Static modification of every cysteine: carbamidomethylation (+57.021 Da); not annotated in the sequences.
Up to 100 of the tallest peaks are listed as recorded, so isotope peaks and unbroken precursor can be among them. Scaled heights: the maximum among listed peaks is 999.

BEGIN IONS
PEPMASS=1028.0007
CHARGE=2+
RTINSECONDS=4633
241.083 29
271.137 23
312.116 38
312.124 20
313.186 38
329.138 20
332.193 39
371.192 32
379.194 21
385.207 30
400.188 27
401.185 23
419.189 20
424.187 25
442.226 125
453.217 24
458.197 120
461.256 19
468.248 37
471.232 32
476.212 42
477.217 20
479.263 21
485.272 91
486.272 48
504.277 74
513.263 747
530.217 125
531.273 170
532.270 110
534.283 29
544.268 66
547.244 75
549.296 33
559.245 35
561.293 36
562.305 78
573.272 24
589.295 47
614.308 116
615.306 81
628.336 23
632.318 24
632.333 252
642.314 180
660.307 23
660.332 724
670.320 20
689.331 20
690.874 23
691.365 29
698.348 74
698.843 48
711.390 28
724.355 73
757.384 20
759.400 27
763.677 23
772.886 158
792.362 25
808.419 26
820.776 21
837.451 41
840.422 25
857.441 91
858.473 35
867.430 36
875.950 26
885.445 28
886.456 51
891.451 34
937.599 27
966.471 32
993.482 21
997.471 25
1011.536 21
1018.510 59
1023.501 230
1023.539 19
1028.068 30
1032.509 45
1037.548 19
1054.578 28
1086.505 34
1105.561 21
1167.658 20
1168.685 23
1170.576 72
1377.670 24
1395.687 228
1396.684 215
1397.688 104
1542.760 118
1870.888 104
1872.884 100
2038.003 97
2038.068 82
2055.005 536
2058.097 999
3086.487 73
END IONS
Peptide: ALQEAFPGAFGELYTQNAK (probable)
Precursor error: -11.7 ppm | Share of listed intensity explained: 53% | Bonds covered: 13 of 18 | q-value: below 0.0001 | Measured neutral mass: 2053.987 Da | Residues whose order the peaks leave open: A1-L2, G8-A9, T15-Q16, N17-K19
Explained peaks:
y3 +NAK	332.193
y5 +TQ	561.293
y6 +Y	724.355
y7 +L	837.451
y8 +E	966.471
y9 +G	1023.501
y10 +F	1170.576
y13 +PGA	1395.687
y13(2+)	698.348
y14 +F	1542.760
y17 +QEA	1870.888
b3 +ALQ	313.186
b4 +E	442.226
b5 +A	513.263
b6 +F	660.332
b7 +P	757.384
b9 +GA	885.445
b10 +F	1032.509
y5-NH3	544.268
y13-H2O	1377.670
y13-H2O(2+)	689.331
b6-H2O	642.314
b9-H2O	867.430
a5	485.272
a6	632.333
prec	2055.005
internal LQE	371.192
internal QEAF	476.212
internal PGAFGE	559.245
internal QEAF 13C	477.217
a5 13C	486.272
y13 13C	1396.684
y13 13C2	1397.688

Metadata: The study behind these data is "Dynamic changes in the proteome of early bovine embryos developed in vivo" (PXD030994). The biological material was derived from Bos taurus. Conditions of this sample: strain: Holstein (donor dams); material: pooled embryos; setting: developed in vivo; time: 8-12 cell stage. Proteins were proteolysed with trypsin. Instrument of acquisition: timsTOF Pro.